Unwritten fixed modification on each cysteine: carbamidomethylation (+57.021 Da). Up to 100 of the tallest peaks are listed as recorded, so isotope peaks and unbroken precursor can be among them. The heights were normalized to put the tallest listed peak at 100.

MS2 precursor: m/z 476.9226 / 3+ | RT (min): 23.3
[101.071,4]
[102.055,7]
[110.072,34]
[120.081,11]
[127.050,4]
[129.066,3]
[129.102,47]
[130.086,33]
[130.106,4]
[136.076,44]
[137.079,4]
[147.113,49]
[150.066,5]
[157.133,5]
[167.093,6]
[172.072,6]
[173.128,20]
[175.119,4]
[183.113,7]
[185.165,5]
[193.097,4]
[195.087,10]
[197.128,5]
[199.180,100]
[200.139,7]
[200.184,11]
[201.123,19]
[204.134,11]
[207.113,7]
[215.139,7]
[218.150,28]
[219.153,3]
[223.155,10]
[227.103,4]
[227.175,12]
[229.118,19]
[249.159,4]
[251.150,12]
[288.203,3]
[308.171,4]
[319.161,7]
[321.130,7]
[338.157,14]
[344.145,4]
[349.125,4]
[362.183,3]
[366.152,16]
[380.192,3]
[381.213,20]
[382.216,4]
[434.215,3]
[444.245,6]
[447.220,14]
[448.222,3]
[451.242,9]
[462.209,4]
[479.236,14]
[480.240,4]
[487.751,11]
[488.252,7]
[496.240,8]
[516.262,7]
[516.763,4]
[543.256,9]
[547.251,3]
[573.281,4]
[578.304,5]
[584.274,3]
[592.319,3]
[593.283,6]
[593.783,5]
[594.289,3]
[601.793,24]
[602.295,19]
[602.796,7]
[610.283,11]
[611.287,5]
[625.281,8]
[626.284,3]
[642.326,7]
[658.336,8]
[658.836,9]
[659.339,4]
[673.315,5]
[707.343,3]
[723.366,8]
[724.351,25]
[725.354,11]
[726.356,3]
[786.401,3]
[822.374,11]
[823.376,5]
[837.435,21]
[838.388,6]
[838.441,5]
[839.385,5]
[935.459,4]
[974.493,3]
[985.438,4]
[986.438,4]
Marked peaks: 102.055 is imm E | 110.072 is imm H | 129.102 is y1-H2O | 130.086 is y1-NH3 | 130.106 is y1-H2O+i | 136.076 is imm Y | 137.079 is imm Y+i | 147.113 is y1 | 167.093 is int. GH-CO | 172.072 is int. GN | 195.087 is int. GH | 199.180 is a2 | 200.139 is y2-H2O | 200.184 is a2+i | 201.123 is y2-NH3 | 218.150 is y2 | 219.153 is y2+i | 223.155 is int. HI-CO | 227.175 is b2 | 229.118 is int. VE | 251.150 is int. HI | 308.171 is int. GHI | 344.145 is int. VED | 366.152 is int. GNGH | 381.213 is y3 | 382.216 is y3+i | 479.236 is y8-NH3^2 | 487.751 is y8^2 | 488.252 is y8^2+i | 496.240 is y4 | 516.262 is y9^2 | 516.763 is y9^2+i | 573.281 is y10^2 | 592.319 is b6 | 593.283 is y11-NH3^2 | 593.783 is y11-NH3^2+i | 594.289 is y11-NH3^2+2i | 601.793 is y11^2 | 602.295 is y11^2+i | 602.796 is y11^2+2i | 625.281 is y5 | 626.284 is y5+i | 658.336 is y12^2 | 658.836 is y12^2+i | 659.339 is y12^2+2i | 724.351 is y6 | 725.354 is y6+i | 726.356 is y6+2i | 837.435 is y7 | 838.441 is y7+i | 974.493 is y8
Assignment: LIGNGHIVEDYAK
Posterior probability: 99%
Runners-up: n/a
Theoretical neutral mass: 1427.7409 Da | Error: +3.6 ppm | Bonds covered: 12 of 12 | Protein: Gamma-glutamyl phosphate reductase (proA, A3DC22) | Location: 403-415 | Measured neutral mass: 1427.746 Da

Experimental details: Enzymatic digestion was performed using trypsin. MS instrument: Q Exactive | fragmentation: HCD.